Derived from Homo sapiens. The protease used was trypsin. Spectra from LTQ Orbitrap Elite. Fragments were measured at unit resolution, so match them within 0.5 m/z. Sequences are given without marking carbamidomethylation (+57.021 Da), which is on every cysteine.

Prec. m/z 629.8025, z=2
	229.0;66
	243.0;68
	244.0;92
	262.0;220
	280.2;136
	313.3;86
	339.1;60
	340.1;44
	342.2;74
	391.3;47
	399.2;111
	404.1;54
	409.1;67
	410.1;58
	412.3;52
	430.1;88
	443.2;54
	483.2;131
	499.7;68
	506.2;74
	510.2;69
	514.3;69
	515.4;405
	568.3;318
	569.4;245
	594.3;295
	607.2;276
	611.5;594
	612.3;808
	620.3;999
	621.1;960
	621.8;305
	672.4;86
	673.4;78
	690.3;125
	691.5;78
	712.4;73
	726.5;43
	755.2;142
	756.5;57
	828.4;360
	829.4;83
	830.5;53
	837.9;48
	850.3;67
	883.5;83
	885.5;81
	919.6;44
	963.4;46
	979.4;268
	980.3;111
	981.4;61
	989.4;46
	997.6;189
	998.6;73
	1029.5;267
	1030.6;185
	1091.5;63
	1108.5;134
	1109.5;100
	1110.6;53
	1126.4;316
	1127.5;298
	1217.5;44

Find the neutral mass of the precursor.
First m/z − 1.00728, then × 2: 1257.590 Da.

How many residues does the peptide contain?
9 amino acid residues.

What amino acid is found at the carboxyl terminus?
K (lysine).

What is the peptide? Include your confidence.
K[Label:2H(4)]ENQWCEEK[Label:2H(4)] (prob. 0.99)

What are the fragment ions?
{"244.0": "b(2)-H2O", "262.0": "b(2)", "280.2": "y(2)", "391.3": "y(3)-H2O", "409.1": "y(3)", "620.3": "p-H2O 2+", "621.8": "p-NH3 2+", "672.4": "b(5)-H2O", "690.3": "b(5)", "755.2": "y(5)", "850.3": "b(6)", "883.5": "y(6)", "979.4": "b(7)", "980.3": "b(7) isotope", "997.6": "y(7)", "998.6": "y(7) isotope", "1091.5": "b(8)-NH3", "1108.5": "b(8)", "1109.5": "b(8) isotope", "1126.4": "y(8)"}

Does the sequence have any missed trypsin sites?
No missed sites.